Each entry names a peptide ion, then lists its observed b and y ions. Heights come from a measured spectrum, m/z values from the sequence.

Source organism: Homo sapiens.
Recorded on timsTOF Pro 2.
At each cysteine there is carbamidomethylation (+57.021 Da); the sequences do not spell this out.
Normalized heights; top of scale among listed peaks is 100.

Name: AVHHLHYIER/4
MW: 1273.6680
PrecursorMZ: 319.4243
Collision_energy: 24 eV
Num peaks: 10
304.162 86 y2
308.172 49 b3
417.246 71 y3
484.259 54 y7 2+
552.789 44 y8 2+
558.315 56 b5
580.309 62 y4
717.368 100 y5
830.452 51 y6
967.511 54 y7

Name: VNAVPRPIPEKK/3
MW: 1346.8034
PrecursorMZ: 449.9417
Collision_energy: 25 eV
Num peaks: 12
214.119 24 b2
285.156 17 b3
404.250 19 y3
424.261 17 b8 2+
482.801 23 y8 2+
501.303 12 y4
532.335 5 y9 2+
567.853 100 y10 2+
624.875 46 y11 2+
847.515 13 b8
964.594 17 y8
1063.662 13 y9

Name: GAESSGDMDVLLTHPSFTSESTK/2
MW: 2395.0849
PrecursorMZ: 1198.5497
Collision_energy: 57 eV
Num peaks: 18
335.193 60 y3
345.140 100 b4
464.235 64 y4
604.221 47 b7
652.315 80 y6
850.288 33 b9
886.415 52 y8
949.357 69 b10
983.468 68 y9
1062.441 43 b11
1120.527 28 y10
1175.525 34 b12
1221.575 45 y11
1276.573 86 b13
1334.659 57 y12
1413.631 29 b14
1447.743 48 y13
1661.838 39 y15

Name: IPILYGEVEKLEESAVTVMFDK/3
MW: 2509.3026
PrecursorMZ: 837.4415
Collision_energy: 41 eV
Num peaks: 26
211.144 100 b2
262.140 65 y2
324.228 54 b3
409.208 66 y3
437.312 51 b4
540.249 46 y4
571.826 73 b10 2+
600.376 39 b5
639.317 44 y5
692.890 48 b12 2+
740.365 39 y6
800.927 59 b14 2+
836.446 50 b15 2+
839.433 75 y7
885.508 8 b8
910.470 35 y8
955.974 42 y17 2+
997.502 45 y9
1014.551 14 b9
1037.506 67 y18 2+
1094.048 57 y19 2+
1150.590 50 y20 2+
1199.117 70 y21 2+
1255.588 8 y11
1384.772 9 b12
1625.809 15 y14

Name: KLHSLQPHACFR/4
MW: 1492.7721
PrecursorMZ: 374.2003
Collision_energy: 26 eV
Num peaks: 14
322.187 35 y2
345.661 57 y5 2+
394.187 42 y6 2+
458.216 28 y7 2+
471.269 14 b8 2+
482.218 40 y3
553.255 100 y4
558.274 40 y9 2+
690.314 60 y5
707.420 16 b6
787.367 34 y6
915.425 20 y7
1028.509 18 y8
1115.542 11 y9

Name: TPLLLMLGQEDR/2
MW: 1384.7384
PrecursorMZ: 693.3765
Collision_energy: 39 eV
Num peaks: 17
290.146 27 y2
312.192 22 b3
419.188 28 y3
425.276 27 b4
538.360 38 b5
547.247 24 y4
604.269 39 y5
669.400 39 b6
717.353 57 y6
782.484 19 b7
839.506 30 b8
848.393 100 y7
961.477 95 y8
967.565 23 b9
1074.561 42 y9
1096.607 27 b10
1187.645 35 y10